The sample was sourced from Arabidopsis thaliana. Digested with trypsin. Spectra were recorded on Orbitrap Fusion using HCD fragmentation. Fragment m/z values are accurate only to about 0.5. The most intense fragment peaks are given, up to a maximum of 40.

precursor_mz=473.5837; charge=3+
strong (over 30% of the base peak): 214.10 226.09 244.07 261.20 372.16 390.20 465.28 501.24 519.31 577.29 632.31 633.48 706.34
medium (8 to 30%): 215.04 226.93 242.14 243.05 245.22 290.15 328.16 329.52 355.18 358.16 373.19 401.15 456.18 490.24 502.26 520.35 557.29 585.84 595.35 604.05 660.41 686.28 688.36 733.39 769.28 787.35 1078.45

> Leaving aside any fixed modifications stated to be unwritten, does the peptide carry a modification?
None to report.

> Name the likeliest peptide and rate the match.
{"VLKDETTIEENK": "very strong"}

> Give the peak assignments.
[(519.31, "y4"), (632.31, "y5"), (501.24, "y4-H2O"), (261.20, "y2"), (372.16, "y3-H2O"), (390.20, "y3"), (456.18, "b4"), (1078.45, "y9"), (787.35, "b7"), (733.39, "y6"), (557.29, "a5"), (243.05, "y2-H2O"), (660.41, "y11^2"), (686.28, "b6"), (520.35, "y4 isotope"), (604.05, "y10^2"), (358.16, "y6-H2O^2")]

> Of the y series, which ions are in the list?
y2, y3, y4, y5, y6, y9, y10 and y11.